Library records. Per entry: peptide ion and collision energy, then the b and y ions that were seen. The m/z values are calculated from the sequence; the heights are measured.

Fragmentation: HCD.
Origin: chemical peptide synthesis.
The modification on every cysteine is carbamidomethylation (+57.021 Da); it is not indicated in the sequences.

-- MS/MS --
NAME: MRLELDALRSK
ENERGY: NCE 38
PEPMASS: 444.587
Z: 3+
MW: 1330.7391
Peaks
530.276   100 <b4>
689.394   48 <y6>
574.367   48 <y5>
758.387   40 <b6>
503.330   33 <y4>
288.149   27 <b2>
390.246   17 <y3>
401.233   15 <b3>
287.687   13 <y5^2+>
147.113   13 <y1>
643.360   11 <b5>
234.145   8 <y2>
201.120   5 <b3^2+>
265.641   4 <b4^2+>
593.324   4 <b10^2+>
549.808   3 <b9^2+>

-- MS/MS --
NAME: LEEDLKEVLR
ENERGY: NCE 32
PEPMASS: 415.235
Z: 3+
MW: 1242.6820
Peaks
516.314   100 <y4>
644.409   65 <y5>
565.806   41 <y9^2+>
175.119   37 <y1>
379.250   33 <y6^2+>
288.203   28 <y2>
501.285   26 <y8^2+>
387.271   26 <y3>
872.520   26 <y7>
243.134   23 <b2>
436.764   22 <y7^2+>
322.708   18 <y5^2+>
757.493   17 <y6>

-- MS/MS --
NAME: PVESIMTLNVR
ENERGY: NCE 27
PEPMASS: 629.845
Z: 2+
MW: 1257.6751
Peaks
1062.561   100 <y9>
733.403   66 <y6>
933.519   48 <y8>
197.128   44 <b2>
326.171   29 <b3>
602.362   24 <y5>
413.203   19 <b4>
846.487   19 <y7>
1161.630   17 <y10>
501.314   8 <y4>
526.287   8 <b5>
388.230   7 <y3>
657.328   4 <b6>
175.119   4 <y1>
274.187   2 <y2>
758.375   2 <b7>
581.318   2 <y10^2+>
531.784   1 <y9^2+>
871.459   1 <b8>
367.205   1 <y6^2+>

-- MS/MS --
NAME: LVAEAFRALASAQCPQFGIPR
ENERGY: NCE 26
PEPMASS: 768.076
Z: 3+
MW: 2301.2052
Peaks
814.457   100 <y7>
272.172   66 <y2>
1045.534   51 <y19^2+>
213.160   41 <b2>
407.732   40 <y7^2+>
974.488   32 <y8>
487.747   22 <y8^2+>
744.885   19 <b14^2+>
1042.604   19 <b10>
442.277   19 <y4>
589.346   17 <y5>
971.567   16 <b9>
1328.732   15 <b13>
1102.546   13 <y9>
1200.674   12 <b12>
1488.763   11 <b14>
945.494   10 <y17^2+>
1010.015   10 <y18^2+>
284.197   9 <b3>
1129.636   9 <b11>
175.119   8 <y1>
858.483   8 <b8>
717.404   8 <y6>
664.870   8 <b13^2+>
565.322   7 <b11^2+>
521.806   7 <b10^2+>
551.777   6 <y9^2+>
385.256   6 <y3>
909.975   6 <y16^2+>
413.239   6 <b4>
486.287   6 <b9^2+>
429.745   5 <b8^2+>
787.446   4 <b7>
1260.615   4 <y11>
630.811   3 <y11^2+>
1173.583   3 <y10>
959.486   3 <b18^2+>
600.840   3 <b12^2+>
1095.068   3 <y20^2+>
484.277   3 <b5>
1331.652   3 <y12>
836.441   2 <y15^2+>
930.975   2 <b17^2+>
587.295   2 <y10^2+>

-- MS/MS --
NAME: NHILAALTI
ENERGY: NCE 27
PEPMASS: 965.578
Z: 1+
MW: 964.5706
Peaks
620.352   100 <b6>
365.193   73 <b3>
733.436   68 <b7>
549.314   63 <b5>
252.109   58 <b2>
478.277   45 <b4>
834.483   33 <b8>